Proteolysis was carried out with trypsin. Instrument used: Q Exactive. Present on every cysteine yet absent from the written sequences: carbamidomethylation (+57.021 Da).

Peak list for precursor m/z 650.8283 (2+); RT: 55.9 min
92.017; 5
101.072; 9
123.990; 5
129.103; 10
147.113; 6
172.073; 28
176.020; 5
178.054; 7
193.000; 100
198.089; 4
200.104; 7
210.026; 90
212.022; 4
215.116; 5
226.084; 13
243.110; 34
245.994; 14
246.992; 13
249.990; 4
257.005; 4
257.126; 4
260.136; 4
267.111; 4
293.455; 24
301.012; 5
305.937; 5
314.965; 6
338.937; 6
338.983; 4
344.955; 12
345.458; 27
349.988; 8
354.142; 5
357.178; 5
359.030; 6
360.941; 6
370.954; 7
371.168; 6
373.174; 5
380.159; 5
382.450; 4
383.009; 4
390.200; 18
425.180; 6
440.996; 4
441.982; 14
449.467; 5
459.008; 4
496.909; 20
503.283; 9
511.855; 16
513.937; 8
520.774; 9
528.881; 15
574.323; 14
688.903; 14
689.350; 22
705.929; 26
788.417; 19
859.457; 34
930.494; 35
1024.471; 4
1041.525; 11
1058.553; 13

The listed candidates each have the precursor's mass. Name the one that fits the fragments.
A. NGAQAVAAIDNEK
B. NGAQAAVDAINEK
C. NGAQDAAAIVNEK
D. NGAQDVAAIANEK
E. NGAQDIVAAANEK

NGAQAAVDAINEK, option B.

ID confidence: 99%
Ion assignments:
- y1+, 147.113
- y3+, 390.200
- y4+, 503.283
- y5+, 574.323
- y6+, 689.350
- y7+, 788.417
- y8+, 859.457
- y9+, 930.494
- y10+, 1058.553
- b2+, 172.073
- b3+, 243.110
- b4+, 371.168
- y1-H2O+, 129.103
- y3-NH3+, 373.174
- y10-NH3+, 1041.525
- y10-H2O++, 520.774
- b3-NH3+, 226.084
- b4-NH3+, 354.142
- b5-NH3+, 425.180
- a3+, 215.116
- GAQ internal, 257.126
- INE internal, 357.178
- Q immonium, 101.072